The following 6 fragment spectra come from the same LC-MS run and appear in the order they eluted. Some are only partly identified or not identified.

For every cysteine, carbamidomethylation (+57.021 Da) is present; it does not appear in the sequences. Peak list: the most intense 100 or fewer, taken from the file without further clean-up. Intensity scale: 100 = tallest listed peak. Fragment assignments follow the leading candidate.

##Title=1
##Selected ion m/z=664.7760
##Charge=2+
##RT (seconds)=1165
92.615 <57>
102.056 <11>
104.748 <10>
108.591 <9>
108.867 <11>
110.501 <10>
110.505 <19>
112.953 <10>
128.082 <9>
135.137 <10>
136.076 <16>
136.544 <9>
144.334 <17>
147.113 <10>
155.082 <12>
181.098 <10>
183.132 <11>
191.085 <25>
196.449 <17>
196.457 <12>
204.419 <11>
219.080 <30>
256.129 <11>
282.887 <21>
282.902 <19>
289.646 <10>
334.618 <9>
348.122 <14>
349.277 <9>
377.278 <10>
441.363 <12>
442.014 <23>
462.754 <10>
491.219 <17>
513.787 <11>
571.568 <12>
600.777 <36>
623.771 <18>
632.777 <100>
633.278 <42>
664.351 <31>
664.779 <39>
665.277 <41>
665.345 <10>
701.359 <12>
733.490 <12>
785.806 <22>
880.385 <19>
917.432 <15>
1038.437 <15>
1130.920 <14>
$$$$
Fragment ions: y1 (147.11), y7 (880.39), y8++ (491.22), b2 (219.08), b3 (348.12), y6-CH4SO (701.36), y8-CH4SO (917.43), b2-CH4SO (155.08), a2 (191.09), precursor-CH4SO++ (632.78), precursor++ (664.78), Imm-E (102.06), precursor-CH4SO++ 13C (633.28), precursor++ 13C (665.28)
Top candidate: M[Oxidation]AETDADRM[Oxidation]EK
Posterior probability: 90%
Lower-ranked matches: none

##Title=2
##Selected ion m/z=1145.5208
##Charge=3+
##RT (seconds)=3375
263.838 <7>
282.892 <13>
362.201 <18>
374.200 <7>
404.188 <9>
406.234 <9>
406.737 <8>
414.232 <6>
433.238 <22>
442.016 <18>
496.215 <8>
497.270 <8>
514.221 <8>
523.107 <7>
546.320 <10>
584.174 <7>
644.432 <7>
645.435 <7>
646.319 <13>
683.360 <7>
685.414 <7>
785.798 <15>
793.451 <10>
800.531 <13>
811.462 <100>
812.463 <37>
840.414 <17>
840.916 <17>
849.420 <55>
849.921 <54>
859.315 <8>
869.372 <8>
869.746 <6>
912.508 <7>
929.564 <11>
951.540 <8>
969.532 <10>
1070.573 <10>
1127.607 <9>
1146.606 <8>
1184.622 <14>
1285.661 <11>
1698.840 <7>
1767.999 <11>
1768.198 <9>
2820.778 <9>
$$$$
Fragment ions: y3 (362.20), y4 (433.24), y5 (546.32), y8 (811.46), y8++ (406.23), y9 (912.51), y10 (969.53), y11 (1070.57), y12 (1127.61), y13 (1184.62), y14 (1285.66), y19++ (849.42), y8-H2O (793.45), y19-H2O++ (840.41), b6-H2O (497.27), internal-PGSGNT (514.22), y8++ 13C (406.74), y8 13C (812.46), y19-H2O++ 13C (840.92), y19++ 13C (849.92)
Top candidate: TSGGVLSSSSNNDENNSSPGSGNTGGTGTPPAIASQK
Posterior probability: 90%
Lower-ranked matches: none

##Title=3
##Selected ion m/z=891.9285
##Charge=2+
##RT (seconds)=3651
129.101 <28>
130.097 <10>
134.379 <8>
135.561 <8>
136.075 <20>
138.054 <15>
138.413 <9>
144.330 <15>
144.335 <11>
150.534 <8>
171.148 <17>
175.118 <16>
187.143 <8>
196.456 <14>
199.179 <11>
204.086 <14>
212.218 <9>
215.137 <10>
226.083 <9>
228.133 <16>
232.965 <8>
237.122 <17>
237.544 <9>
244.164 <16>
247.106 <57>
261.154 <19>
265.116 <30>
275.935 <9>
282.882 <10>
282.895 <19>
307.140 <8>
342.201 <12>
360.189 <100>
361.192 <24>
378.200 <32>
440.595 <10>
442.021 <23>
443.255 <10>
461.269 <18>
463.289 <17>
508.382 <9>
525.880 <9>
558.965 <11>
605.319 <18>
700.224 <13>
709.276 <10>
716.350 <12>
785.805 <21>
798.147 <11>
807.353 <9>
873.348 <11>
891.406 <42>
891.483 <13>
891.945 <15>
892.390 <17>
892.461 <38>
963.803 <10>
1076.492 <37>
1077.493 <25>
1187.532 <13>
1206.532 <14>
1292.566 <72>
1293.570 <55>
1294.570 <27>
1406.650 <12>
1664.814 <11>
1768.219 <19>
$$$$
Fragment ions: y2 (261.15), y4 (461.27), y6 (605.32), y11 (1076.49), y13 (1292.57), b2 (265.12), b3 (378.20), y1-H2O (129.10), y4-H2O (443.26), y7-NH3 (716.35), y12-H2O (1187.53), b2-H2O (247.11), b3-H2O (360.19), a2 (237.12), internal-TL-CO (187.14), internal-TL (215.14), internal-LN (228.13), Imm-Y (136.08), b3-H2O 13C (361.19), y11 13C (1077.49), y13 13C (1293.57), y13 13C2 (1294.57)
Top candidate: YTLISEGNGDQGSSLNK
Posterior probability: 90%
Lower-ranked matches: none

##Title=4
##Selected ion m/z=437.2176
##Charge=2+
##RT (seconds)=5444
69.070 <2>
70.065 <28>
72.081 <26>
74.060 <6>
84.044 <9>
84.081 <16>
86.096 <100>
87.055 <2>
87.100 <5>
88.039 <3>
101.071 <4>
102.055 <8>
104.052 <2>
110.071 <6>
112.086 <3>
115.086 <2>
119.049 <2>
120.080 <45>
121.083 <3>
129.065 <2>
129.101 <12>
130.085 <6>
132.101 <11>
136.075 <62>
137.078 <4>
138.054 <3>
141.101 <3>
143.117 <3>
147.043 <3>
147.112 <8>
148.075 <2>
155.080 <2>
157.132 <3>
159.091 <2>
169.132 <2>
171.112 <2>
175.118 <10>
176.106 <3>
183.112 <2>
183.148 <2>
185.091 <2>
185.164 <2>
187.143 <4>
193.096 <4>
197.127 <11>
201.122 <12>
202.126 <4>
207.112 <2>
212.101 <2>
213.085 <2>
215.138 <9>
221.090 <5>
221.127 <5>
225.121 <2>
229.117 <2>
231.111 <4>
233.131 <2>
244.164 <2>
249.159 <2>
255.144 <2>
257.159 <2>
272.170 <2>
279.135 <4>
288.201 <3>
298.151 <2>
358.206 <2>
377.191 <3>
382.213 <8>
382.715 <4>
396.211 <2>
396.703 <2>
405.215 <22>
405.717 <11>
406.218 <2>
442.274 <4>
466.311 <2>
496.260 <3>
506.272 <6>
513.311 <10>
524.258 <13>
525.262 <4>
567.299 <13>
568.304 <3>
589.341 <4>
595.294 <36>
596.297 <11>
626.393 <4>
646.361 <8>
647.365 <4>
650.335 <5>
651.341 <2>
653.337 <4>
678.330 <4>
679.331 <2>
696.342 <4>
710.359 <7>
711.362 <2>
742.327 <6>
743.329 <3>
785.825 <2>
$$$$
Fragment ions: y1 (132.10), y2 (279.14), b5 (595.29), b5++ (298.15), b6 (742.33), y2-CH4SO (215.14), b6-CH4SO (678.33), a5 (567.30), precursor-CH4SO++ (405.22), Imm-T (74.06), Imm-E-H2O (84.04), Imm-L/I (86.10), Imm-E (102.06), Imm-M (104.05), Imm-H (110.07), Imm-R-NH3 (112.09), Imm-L/I 13C (87.10), precursor-CH4SO++ 13C (405.72), precursor-CH4SO++ 13C2 (406.22), a5 13C (568.30), b5 13C (596.30), b6-CH4SO 13C (679.33), b6 13C (743.33)
Top candidate: RAHTEM[Oxidation]I
Posterior probability: 35%
Lower-ranked matches: other, probability 65%

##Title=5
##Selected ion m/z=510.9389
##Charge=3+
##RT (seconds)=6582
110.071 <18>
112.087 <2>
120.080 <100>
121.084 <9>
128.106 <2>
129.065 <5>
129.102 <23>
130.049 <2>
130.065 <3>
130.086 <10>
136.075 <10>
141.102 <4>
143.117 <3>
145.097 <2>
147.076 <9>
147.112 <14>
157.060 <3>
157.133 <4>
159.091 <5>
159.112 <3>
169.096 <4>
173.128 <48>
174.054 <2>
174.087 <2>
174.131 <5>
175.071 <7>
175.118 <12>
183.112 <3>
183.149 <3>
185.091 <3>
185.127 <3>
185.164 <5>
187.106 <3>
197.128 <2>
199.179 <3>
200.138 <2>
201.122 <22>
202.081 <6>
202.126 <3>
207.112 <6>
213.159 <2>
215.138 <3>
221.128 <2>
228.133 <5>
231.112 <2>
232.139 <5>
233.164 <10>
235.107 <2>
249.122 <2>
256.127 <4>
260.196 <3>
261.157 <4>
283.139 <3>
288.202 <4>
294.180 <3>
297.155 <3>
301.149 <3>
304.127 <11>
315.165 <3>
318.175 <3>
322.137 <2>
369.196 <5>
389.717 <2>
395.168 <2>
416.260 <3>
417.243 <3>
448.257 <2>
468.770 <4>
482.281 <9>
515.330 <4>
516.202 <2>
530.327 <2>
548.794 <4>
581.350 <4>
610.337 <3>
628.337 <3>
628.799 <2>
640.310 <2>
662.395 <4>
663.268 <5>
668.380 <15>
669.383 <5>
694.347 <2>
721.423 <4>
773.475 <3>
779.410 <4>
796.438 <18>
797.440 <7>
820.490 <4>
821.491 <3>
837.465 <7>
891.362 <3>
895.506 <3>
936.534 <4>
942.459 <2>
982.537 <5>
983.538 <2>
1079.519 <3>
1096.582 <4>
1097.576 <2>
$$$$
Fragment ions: y1 (175.12), y2 (232.14), y3 (369.20), y4 (482.28), y5 (581.35), y6 (668.38), y7 (796.44), y8 (895.51), y8++ (448.26), y9 (982.54), y10 (1096.58), y10++ (548.79), b2 (175.07), b3 (322.14), y7-NH3 (779.41), y7-H2O++ (389.72), b2-H2O (157.06), b3-H2O (304.13), a2 (147.08), internal-SV-CO (159.11), internal-SV-H2O (169.10), internal-NS-CO (174.09), internal-VL-CO (185.16), internal-SV (187.11), internal-IN-CO (200.14), internal-NS (202.08), internal-SF-CO (207.11), internal-VL (213.16), internal-IN (228.13), internal-FI-CO (233.16), internal-SF (235.11), internal-FI (261.16), internal-NSV-H2O (283.14), internal-INS-H2O (297.16), internal-NSV (301.15), internal-INS (315.17), Imm-H (110.07), Imm-R-NH3 (112.09), Imm-F (120.08), Imm-F 13C (121.08), y6 13C (669.38), y7 13C (797.44), y9 13C (983.54)
Top candidate: SSFINSVQSVLHGR
Posterior probability: 99%
Lower-ranked matches: none

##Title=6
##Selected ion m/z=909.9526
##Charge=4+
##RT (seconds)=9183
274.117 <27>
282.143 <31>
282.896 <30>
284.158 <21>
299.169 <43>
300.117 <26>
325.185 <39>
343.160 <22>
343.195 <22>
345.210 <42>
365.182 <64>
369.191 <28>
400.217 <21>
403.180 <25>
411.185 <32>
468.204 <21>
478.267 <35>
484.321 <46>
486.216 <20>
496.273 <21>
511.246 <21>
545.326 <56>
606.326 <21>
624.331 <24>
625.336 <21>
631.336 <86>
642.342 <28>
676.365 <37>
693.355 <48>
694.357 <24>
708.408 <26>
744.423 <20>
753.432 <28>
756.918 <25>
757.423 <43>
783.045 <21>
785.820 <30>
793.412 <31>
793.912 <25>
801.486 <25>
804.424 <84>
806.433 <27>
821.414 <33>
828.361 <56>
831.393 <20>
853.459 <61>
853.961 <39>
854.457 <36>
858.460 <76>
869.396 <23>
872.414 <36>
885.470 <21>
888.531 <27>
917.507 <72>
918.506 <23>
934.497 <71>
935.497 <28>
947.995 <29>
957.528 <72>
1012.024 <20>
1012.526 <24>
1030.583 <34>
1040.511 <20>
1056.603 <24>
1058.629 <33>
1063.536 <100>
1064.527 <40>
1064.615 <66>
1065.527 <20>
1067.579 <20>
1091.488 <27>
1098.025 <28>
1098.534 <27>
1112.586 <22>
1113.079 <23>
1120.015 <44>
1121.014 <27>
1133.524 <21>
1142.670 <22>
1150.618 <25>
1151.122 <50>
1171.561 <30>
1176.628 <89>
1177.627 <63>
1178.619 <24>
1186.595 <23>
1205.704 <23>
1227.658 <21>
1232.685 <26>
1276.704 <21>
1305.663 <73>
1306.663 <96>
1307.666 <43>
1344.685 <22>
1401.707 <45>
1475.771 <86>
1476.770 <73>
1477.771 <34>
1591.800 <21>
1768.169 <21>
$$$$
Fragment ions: y3 (345.21), y5 (545.33), y6 (676.37), y7 (804.42), y8 (917.51), y9 (1030.58), y11 (1232.69), b4 (343.16), b9 (828.36), y8 13C (918.51)
Top candidate: GAVDPSDSVPPTDSLLQHWDSTVTTLIQMSITPK
Posterior probability: 90%
Lower-ranked matches: none

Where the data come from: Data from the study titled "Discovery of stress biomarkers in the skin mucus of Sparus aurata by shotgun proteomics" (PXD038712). Material from Sparus aurata was analysed. The sample: material: skin mucus; treatment: hypoxia. Protease for the digest: trypsin. Instrument | Q Exactive.